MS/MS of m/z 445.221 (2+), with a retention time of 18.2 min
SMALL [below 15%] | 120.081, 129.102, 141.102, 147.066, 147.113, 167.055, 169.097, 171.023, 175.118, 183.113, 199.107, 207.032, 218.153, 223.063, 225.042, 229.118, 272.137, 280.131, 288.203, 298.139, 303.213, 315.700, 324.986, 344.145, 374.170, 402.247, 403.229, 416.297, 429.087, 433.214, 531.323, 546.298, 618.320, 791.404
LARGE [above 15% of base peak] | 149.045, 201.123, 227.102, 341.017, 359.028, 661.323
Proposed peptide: DLDLGSNR, 0.99
Modifications: none; Elemental formula: C35H60N12O15; Intensity explained: 23%; Cleavages seen: 4 of 7; Organism: Bos taurus; Neutral mass: 888.427 Da
Peak assignments: 175.118 y1, 201.123 a2, 229.118 b2, 272.137 y2-NH3, 344.145 b3, 433.214 y4, 546.298 y5, 661.323 y6

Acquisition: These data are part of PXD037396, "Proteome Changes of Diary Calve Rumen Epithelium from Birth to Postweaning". The specimen is from Bos taurus. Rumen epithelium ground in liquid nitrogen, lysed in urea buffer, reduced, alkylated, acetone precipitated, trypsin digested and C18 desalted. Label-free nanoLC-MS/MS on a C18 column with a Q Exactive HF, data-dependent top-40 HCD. Recorded for this sample: strain: Holstein; material: rumen epithelium. The digest was prepared with trypsin. These are HCD spectra acquired on Q Exactive HF.